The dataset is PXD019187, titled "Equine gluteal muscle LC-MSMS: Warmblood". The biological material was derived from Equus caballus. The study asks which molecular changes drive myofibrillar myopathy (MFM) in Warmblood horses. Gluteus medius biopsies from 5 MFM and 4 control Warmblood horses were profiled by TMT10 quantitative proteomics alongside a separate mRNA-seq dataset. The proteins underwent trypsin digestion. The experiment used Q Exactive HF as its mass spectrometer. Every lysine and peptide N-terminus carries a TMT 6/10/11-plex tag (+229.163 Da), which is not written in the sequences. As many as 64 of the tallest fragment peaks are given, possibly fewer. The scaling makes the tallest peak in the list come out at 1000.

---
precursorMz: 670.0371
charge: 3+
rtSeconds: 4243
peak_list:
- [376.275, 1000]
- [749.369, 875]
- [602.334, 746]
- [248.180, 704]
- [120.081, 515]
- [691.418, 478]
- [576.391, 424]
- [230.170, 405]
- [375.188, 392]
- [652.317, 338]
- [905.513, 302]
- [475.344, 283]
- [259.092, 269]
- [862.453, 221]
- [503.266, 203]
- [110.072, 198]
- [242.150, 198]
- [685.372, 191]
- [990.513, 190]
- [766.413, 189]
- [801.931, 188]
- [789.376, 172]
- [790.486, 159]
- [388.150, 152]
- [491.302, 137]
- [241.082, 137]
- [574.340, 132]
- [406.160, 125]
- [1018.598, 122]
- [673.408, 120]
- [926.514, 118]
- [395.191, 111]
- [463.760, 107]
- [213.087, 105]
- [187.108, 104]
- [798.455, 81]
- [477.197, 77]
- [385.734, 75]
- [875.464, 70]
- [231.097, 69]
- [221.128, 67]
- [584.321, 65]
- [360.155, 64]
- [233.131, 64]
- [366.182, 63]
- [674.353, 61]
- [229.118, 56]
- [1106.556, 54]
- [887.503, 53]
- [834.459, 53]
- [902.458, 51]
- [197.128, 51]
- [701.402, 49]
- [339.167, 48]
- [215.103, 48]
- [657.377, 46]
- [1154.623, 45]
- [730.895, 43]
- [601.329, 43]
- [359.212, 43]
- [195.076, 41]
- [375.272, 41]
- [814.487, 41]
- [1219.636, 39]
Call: EGSVM[Oxidation]LQIDVDTVK, 0.99
Mods: oxidation on M5
Elemental formula: C81[13C]8H152N18[15N]2O29S
Precursor mass error: -3.4 ppm
Explained intensity: 57%
Bonds covered: 12 of 13
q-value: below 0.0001
Protein's organism: Equus caballus
Residues the ladder does not order: G2-S3
Peak assignments:
* 187.108 = internal SV
* 215.103 = internal DV
* 229.118 = internal ID
* 230.170 = whole tag
* 242.150 = internal LQ
* 359.212 = b1
* 376.275 = y1
* 475.344 = y2
* 503.266 = b3
* 574.340 = a4
* 576.391 = y3
* 584.321 = b4-H2O
* 602.334 = b4
* 673.408 = y4-H2O
* 685.372 = b5-CH4SO
* 691.418 = y4
* 749.369 = b5
* 790.486 = y5
* 798.455 = b6-CH4SO
* 834.459 = a6
* 862.453 = b6
* 887.503 = y6-H2O
* 905.513 = y6
* 926.514 = b7-CH4SO
* 990.513 = b7
* 1018.598 = y7
* 1154.623 = b9-CH4SO